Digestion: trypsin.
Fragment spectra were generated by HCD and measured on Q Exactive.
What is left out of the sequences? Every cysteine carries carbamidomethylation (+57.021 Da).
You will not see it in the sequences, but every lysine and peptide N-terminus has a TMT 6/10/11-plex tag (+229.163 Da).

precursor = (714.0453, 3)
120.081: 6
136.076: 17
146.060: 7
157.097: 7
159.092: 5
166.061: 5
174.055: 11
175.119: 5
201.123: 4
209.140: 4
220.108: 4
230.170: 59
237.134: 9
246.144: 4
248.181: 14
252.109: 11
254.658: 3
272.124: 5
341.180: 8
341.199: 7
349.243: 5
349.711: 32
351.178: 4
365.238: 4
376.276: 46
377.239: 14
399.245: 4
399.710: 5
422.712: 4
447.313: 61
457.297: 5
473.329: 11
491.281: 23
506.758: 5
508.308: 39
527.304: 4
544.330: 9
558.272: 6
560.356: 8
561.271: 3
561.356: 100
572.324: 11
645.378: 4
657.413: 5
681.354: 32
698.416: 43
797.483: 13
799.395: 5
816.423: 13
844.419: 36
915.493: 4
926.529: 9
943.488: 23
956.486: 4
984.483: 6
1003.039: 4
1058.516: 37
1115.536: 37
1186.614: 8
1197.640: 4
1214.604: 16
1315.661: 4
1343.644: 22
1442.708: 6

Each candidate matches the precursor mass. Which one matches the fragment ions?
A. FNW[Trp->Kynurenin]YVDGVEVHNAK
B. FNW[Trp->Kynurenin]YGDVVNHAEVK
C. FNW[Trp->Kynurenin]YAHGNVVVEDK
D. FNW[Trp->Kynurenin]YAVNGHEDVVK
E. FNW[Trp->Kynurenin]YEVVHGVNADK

A. Counting the matched b and y ions gives 19 for A, 8 for B, 5 for C, 5 for D and 5 for E.

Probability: 90%
Fragment matches: 120.081 imm F | 136.076 imm Y | 157.097 internal GV | 159.092 imm W | 209.140 internal VH-CO | 230.170 intact tag | 237.134 internal VH | 252.109 internal HN | 272.124 internal VDG | 341.199 y4-NH3²⁺ | 349.243 a1 | 349.711 y4²⁺ | 351.178 internal VHN | 376.276 y1 | 377.239 b1 | 399.245 y5²⁺ | 447.313 y2 | 491.281 b2 | 544.330 y3-NH3 | 561.356 y3 | 681.354 b3 | 698.416 y4 | 797.483 y5 | 816.423 y12-H2O²⁺ | 844.419 b4 | 915.493 a5 | 926.529 y6 | 943.488 b5 | 1058.516 b6 | 1115.536 b7 | 1186.614 a8 | 1197.640 y9 | 1214.604 b8 | 1315.661 a9 | 1343.644 b9 | 1442.708 b10